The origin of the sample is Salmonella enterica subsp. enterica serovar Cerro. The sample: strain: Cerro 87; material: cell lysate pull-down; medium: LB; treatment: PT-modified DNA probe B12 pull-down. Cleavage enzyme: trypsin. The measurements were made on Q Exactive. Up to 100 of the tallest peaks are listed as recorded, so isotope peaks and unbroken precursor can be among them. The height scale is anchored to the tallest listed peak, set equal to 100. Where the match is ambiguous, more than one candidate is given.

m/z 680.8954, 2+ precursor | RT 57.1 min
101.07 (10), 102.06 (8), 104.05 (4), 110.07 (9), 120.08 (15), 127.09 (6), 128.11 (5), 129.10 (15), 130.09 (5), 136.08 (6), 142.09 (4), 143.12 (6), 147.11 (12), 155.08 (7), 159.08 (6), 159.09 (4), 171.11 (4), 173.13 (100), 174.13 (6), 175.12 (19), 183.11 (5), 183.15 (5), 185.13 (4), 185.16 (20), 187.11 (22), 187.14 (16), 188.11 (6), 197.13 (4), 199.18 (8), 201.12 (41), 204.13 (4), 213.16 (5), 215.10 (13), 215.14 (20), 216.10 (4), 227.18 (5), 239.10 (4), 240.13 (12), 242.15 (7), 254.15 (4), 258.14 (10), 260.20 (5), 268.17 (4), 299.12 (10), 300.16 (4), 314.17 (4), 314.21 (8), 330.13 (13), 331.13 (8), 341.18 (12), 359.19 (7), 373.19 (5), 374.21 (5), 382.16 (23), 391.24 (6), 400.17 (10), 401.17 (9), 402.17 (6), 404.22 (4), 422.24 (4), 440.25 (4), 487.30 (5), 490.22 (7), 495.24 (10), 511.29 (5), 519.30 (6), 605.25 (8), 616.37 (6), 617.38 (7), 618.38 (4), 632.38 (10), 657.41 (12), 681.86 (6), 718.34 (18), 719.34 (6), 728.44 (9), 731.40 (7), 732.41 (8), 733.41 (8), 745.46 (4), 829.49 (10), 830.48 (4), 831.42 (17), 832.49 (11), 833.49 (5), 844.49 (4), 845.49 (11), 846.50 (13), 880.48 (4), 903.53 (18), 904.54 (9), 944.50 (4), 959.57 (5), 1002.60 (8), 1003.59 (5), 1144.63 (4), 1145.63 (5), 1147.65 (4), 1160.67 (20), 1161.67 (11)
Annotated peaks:
m/z 101.07: immonium Q
m/z 104.05: immonium M
m/z 129.10: y(1)-H2O
m/z 130.09: y(1)-NH3
m/z 147.11: y(1)
m/z 173.13: a(2)
m/z 174.13: a(2) isotope
m/z 183.11: b(2)-H2O
m/z 201.12: b(2)
m/z 240.13: b(3)-H2O
m/z 258.14: b(3)
m/z 260.20: y(2)
m/z 314.21: internal SIL
m/z 341.18: b(4)-H2O
m/z 359.19: b(4)
m/z 373.19: internal LQM
m/z 374.21: y(3)-NH3
m/z 391.24: y(3)
m/z 440.25: b(5)-H2O
m/z 511.29: b(6)-H2O
m/z 519.30: y(4)
m/z 632.38: y(5)
m/z 728.44: y(6)-NH3
m/z 745.46: y(6)
m/z 832.49: y(7)
m/z 833.49: y(7) isotope
m/z 903.53: y(8)
m/z 904.54: y(8) isotope
m/z 1002.60: y(9)
m/z 1160.67: y(11)
m/z 1161.67: y(11) isotope
Rank 1: TVGTVASILQMLK - 99%
Modifications: none
Chemical formula: C60H109N15O18S
Theoretical neutral mass: 1359.7796 Da
Precursor mass error: -2.4 ppm
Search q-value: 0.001
Neutral mass: 1359.776 Da
Cleavage: one end was not made by the enzyme